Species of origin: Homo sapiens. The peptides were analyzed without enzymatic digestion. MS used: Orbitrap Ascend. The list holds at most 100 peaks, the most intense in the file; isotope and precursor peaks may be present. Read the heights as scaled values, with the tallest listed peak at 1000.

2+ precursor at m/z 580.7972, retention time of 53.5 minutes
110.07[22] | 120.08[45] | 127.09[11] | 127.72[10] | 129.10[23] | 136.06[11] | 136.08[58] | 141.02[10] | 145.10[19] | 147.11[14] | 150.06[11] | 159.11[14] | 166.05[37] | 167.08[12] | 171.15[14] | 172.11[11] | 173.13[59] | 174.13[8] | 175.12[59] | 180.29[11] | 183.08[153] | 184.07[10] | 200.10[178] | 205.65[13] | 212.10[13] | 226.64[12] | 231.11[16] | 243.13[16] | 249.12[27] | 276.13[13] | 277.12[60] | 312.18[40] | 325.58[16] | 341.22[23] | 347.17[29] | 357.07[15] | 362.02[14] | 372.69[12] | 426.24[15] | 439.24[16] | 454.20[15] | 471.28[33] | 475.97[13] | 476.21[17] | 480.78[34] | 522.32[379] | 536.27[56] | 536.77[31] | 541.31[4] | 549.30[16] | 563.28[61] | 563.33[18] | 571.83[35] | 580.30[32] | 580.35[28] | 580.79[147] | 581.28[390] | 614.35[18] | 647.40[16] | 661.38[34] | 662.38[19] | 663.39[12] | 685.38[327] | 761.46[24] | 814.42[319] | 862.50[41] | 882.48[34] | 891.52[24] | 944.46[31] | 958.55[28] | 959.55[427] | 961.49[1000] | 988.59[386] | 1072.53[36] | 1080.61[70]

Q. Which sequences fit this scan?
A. AQFEYPIHR (prob. 0.99)

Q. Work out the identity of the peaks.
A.
y7: 961.49
y4: 522.32
y5: 685.38
y6: 814.42
b2: 200.10
b2-NH3: 183.08
precursor²⁺: 580.79
FE internal: 277.12
y1: 175.12
imm. Y: 136.08
y8-H2O²⁺: 536.27
imm. F: 120.08
y2: 312.18
y8-NH3: 1072.53
y7-NH3: 944.46
y8-NH3²⁺: 536.77
b3: 347.17
FE-CO internal: 249.12
imm. H: 110.07
b4: 476.21
QF internal: 276.13
a2: 172.11